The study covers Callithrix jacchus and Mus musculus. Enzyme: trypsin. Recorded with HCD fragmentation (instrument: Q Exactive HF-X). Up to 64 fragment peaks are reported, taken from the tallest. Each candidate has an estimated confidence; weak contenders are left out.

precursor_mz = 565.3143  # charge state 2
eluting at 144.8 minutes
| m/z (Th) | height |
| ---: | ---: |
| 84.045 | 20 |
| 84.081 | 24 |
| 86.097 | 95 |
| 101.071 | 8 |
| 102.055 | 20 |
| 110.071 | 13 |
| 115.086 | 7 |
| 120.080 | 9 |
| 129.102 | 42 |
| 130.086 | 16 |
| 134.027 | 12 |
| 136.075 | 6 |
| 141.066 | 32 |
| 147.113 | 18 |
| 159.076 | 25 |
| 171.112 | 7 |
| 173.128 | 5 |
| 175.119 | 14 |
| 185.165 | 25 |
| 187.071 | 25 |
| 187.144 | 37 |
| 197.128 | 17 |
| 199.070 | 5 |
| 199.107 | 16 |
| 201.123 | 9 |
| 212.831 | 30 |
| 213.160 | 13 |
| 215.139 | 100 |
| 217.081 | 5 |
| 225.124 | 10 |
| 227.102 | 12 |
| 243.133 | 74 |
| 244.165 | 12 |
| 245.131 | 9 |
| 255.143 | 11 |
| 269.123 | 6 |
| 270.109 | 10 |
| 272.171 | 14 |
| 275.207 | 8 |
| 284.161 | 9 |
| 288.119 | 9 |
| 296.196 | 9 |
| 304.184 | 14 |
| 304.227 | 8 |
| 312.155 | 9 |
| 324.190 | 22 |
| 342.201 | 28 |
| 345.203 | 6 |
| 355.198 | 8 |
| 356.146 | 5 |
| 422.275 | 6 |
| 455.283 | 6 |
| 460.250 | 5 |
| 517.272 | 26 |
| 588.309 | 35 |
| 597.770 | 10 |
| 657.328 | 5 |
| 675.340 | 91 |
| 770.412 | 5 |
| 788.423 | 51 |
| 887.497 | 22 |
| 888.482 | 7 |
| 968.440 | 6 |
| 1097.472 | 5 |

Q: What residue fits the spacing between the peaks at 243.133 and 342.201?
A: The gap comes to 99.068. The residue that fits is valine (V), residue mass 99.068.

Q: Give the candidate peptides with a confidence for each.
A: EIVLSAGSTPR (confidence 99%)

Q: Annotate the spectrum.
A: Imm-E-18 (84.045), Imm-L/I (86.097), a(1) (102.055), SA-18 internal (141.066), SA internal (159.076), TP-28 internal (171.112), LS-28 internal (173.128), y(1) (175.119), IV-28 internal (185.165), TP internal (199.107), LS internal (201.123), IV internal (213.160), a(2) (215.139), b(2)-18 (225.124), b(2) (243.133), y(2)-17 (255.143), y(2) (272.171), b(3)-18 (324.190), b(3) (342.201), b(4) (455.283), y(4) (460.250), y(5) (517.272), y(6) (588.309), y(7)-18 (657.328), y(7) (675.340), y(8)-18 (770.412), y(8) (788.423), y(9) (887.497)

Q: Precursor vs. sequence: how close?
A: The error is +0.1 ppm relative to the theoretical m/z of 565.3142.

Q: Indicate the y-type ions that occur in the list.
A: y1, y2, y4, y5, y6, y7, y8 and y9.